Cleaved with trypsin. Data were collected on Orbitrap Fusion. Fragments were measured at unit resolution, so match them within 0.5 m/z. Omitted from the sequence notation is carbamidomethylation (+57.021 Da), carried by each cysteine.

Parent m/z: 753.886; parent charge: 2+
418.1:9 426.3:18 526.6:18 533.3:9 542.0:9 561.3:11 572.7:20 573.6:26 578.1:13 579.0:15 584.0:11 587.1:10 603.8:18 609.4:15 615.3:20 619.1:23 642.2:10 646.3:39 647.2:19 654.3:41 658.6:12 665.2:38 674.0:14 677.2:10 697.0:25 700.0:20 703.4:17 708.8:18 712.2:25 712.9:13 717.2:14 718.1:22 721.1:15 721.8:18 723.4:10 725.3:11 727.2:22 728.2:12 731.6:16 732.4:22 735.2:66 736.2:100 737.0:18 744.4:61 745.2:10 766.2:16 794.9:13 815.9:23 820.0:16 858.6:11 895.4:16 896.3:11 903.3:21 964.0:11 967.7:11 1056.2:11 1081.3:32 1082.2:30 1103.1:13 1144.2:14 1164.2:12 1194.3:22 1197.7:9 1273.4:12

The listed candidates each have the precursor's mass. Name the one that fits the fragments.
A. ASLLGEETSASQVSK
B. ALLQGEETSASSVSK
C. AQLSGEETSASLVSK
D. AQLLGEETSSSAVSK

Answer D: AQLLGEETSSSAVSK.

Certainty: secure
Matched peaks: y6 at 578.1, y7 at 665.2, y8 at 766.2, y9 at 895.4, y11 at 1081.3, y12 at 1194.3, y13++ at 654.3, b4 at 426.3, b13 at 1273.4, y9 13C at 896.3